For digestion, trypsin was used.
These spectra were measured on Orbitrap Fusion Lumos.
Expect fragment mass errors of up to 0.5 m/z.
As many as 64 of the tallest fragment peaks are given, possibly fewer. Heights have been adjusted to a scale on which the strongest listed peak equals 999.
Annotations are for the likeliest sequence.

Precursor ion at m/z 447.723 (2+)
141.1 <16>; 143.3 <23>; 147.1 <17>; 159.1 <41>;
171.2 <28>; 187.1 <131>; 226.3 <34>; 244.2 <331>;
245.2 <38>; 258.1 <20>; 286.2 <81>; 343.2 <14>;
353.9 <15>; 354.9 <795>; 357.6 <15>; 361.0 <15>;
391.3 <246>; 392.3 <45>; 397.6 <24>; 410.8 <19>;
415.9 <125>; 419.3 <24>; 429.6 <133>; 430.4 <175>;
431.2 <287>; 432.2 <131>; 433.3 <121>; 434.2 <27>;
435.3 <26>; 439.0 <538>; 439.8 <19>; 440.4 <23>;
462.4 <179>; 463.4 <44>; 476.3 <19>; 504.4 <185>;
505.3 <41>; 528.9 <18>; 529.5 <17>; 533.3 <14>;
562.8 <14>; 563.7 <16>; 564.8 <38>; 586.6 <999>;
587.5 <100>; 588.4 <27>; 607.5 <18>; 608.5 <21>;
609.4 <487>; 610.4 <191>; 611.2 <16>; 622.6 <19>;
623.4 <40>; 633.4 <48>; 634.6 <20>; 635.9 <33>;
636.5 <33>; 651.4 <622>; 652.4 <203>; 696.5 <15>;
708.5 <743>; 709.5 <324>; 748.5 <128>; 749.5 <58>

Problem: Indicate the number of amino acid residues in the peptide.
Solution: It has 8 residues.

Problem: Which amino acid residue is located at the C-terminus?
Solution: Lysine, i.e. K.

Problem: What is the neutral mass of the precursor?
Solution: That works out to 893.431 Da: (m/z − 1.00728) × 2.

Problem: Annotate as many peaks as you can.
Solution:
- b2, 187.1
- y2-H2O, 226.3
- y2, 244.2
- b3, 286.2
- y6++, 354.9
- y3, 391.3
- y3 M+1, 392.3
- b4, 433.3
- b4 M+1, 434.2
- p-H2O++, 439.0
- y4, 462.4
- y4 M+1, 463.4
- b5, 504.4
- b5 M+1, 505.3
- y5, 609.4
- y5 M+1, 610.4
- a6, 623.4
- b6-H2O, 633.4
- b6-H2O M+1, 634.6
- b6, 651.4
- b6 M+1, 652.4
- y6, 708.5
- y6 M+1, 709.5
- b7, 748.5
- b7 M+1, 749.5

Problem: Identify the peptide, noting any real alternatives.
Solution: GEVM[Oxidation]AFPK (confidence 99%)